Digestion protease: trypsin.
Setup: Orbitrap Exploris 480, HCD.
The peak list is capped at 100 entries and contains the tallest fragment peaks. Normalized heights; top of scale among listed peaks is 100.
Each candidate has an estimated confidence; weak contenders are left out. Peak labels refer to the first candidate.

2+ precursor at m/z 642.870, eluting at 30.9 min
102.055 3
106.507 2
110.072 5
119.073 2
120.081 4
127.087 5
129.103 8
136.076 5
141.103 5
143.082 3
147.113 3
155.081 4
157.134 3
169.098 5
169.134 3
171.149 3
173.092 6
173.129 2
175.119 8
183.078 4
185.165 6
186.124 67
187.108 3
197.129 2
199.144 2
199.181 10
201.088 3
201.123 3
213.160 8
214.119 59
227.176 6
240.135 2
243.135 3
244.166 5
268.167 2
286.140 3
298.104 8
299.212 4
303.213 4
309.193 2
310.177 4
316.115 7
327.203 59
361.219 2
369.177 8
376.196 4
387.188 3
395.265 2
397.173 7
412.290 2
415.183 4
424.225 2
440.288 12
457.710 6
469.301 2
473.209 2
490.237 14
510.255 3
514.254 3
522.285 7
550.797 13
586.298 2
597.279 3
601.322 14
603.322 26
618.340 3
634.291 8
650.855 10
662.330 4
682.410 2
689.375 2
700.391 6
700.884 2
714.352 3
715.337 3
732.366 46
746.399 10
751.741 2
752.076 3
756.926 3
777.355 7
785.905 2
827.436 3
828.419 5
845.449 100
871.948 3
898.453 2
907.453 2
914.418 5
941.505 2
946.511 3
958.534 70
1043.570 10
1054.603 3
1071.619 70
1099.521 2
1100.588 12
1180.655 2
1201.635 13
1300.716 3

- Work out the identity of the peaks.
  175.119 [y1], 376.196 [y3], 490.237 [y4], 603.322 [y5], 732.366 [y6], 845.449 [y7], 958.534 [y8], 1071.619 [y9], 214.119 [b2], 327.203 [b3], 440.288 [b4], 682.410 [b6], 473.209 [y4-NH3], 586.298 [y5-NH3], 714.352 [y6-H2O], 715.337 [y6-NH3], 827.436 [y7-H2O], 828.419 [y7-NH3], 941.505 [y8-NH3], 309.193 [b3-H2O], 310.177 [b3-NH3], 186.124 [a2], 299.212 [a3], 412.290 [a4], 185.165 [internal VL-CO], 199.181 [internal LI-CO], 213.160 [internal VL], 227.176 [internal LI], 243.135 [internal LE], 469.301 [internal LILE], 102.055 [E immonium]

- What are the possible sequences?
  NVLILEINSNR, 0.99
Apparently also in the isolation window: EADVLVVTGPVTGAWEKR, charge 3, m/z 643.02; its peaks: 201.088 [b2], 303.213 [y2], 316.115 [b3], 415.183 [b4], 618.340 [y4], 689.375 [y5], 746.399 [y6], 946.511 [y8], 1043.570 [y9], 1100.588 [y10], 1201.635 [y11]